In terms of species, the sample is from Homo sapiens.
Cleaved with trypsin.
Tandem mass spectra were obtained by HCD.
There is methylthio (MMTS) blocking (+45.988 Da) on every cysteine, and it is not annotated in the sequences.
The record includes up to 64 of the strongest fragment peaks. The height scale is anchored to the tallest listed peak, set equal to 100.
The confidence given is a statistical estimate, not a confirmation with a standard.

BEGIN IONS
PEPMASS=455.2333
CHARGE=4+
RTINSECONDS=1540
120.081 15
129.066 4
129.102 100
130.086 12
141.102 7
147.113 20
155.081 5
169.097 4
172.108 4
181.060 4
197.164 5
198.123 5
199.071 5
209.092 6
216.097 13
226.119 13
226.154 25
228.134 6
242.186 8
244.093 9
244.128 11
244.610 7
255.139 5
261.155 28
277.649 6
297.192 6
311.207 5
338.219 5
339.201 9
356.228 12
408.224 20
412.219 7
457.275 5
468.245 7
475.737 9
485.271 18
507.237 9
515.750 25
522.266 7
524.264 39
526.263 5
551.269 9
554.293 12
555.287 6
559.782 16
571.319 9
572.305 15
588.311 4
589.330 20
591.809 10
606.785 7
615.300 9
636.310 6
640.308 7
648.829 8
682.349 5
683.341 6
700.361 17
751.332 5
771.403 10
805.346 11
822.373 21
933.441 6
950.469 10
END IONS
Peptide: KLNESQAPKADNNFNK
Reliability: 0.99
Modified residues: none | Chemical formula: C77H124N24O27 | Calculated monoisotopic mass: 1816.9068 Da | Cleavages seen: 14 of 15 | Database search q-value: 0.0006 | Source protein: Immunoglobulin G-binding protein A (spa, P38507) | Location: 145-160 | Measured neutral mass: 1816.904 Da | Residues the ladder does not order: K1-L2
Interpreted peaks: imm. F = 120.081; y1-H2O+ = 129.102; y1-NH3+ = 130.086; internal AP-CO = 141.102; y1+ = 147.113; internal AP = 169.097; internal SQ = 216.097; internal PK = 226.154; internal LN = 228.134; b2+ = 242.186; internal NE = 244.093; y2-NH3+ = 244.128; y2+ = 261.155; b5-H2O++ = 277.649; internal APK = 297.192; b3-H2O+ = 338.219; b3-NH3+ = 339.201; b3+ = 356.228; y3+ = 408.224; internal PKAD = 412.219; a4+ = 457.275; b4-NH3+ = 468.245; y8++ = 475.737; b4+ = 485.271; y9-NH3++ = 515.750; y4+ = 522.266; y9++ = 524.264; internal PKADN = 526.263; y10-NH3++ = 551.269; b5-H2O+ = 554.293; y10++ = 559.782; b5+ = 572.305; b11++ = 591.809; y11-NH3++ = 615.300; y5+ = 636.310; internal PKADNN = 640.308; b12++ = 648.829; b6-H2O+ = 682.349; b6-NH3+ = 683.341; b6+ = 700.361; y6+ = 751.332; b7+ = 771.403; y7-NH3+ = 805.346; y7+ = 822.373; y8-NH3+ = 933.441; y8+ = 950.469